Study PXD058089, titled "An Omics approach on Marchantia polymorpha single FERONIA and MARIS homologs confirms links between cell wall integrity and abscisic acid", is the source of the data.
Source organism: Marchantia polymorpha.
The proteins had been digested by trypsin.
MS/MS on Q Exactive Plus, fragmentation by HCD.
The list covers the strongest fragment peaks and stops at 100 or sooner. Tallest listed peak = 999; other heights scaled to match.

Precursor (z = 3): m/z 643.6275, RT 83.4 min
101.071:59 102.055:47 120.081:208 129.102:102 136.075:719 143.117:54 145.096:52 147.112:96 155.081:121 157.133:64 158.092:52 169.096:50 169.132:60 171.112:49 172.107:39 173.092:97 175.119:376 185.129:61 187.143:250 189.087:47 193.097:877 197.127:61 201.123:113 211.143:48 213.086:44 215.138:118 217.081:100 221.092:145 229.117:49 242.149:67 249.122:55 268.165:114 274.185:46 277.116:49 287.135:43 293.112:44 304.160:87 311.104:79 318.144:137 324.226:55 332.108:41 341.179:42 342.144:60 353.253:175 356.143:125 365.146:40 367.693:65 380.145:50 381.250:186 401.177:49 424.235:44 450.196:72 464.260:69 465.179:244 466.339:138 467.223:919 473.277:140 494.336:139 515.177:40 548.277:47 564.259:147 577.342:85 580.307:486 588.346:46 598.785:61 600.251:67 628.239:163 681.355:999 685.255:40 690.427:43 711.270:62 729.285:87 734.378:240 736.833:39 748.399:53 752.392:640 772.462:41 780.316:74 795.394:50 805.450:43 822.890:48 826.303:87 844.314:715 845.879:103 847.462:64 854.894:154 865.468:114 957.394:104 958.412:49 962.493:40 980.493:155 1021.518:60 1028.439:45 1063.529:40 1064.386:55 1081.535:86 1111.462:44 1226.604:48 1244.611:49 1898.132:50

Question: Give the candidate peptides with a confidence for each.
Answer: GYPGYM[Oxidation]YTDLATIYER 0.99

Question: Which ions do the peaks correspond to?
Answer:
mz,ion
175.12,y1
304.16,y2
467.22,y3
580.31,y4
681.36,y5
341.18,y5^2
752.39,y6
865.47,y7
980.49,y8
1081.54,y9
1244.61,y10
854.89,y14^2
221.09,b2
318.14,b3
685.26,b6
1064.39,b9
158.09,y1-NH3
287.14,y2-NH3
450.20,y3-NH3
734.38,y6-H2O
367.69,y6-H2O^2
847.46,y7-H2O
424.24,y7-H2O^2
962.49,y8-H2O
1063.53,y9-H2O
1226.60,y10-H2O
822.89,y14-CH4SO^2
845.88,y14-H2O^2
193.10,a2
145.10,internal-AT-CO
155.08,internal-PG
157.13,internal-LA-CO
173.09,internal-AT
185.13,internal-LA
187.14,internal-TI-CO
189.09,internal-TD-CO
197.13,internal-TI-H2O
201.12,internal-DL-CO
215.14,internal-TI
217.08,internal-TD
229.12,internal-DL
293.11,internal-YE
311.10,internal-YM[Oxidation]
380.15,internal-YTD
465.18,internal-PGYM[Oxidation]
628.24,internal-PGYM[Oxidation]Y
729.29,internal-PGYM[Oxidation]YT
102.06,Imm-E
136.08,Imm-Y

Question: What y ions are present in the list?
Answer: y1, y2, y3, y4, y5, y6, y7, y8, y9, y10 and y14.

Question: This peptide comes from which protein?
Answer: Vacuolar proton pump subunit B (AXG93_2584s1400, A0A176VJW0), residues 436 to 451 (not unique: other genes encoding it, 3).

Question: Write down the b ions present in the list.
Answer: b2, b3, b6 and b9.

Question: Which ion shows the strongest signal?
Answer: Ion y5 is the peak at m/z 681.355: the last 5 residues (TIYER), charge 1+.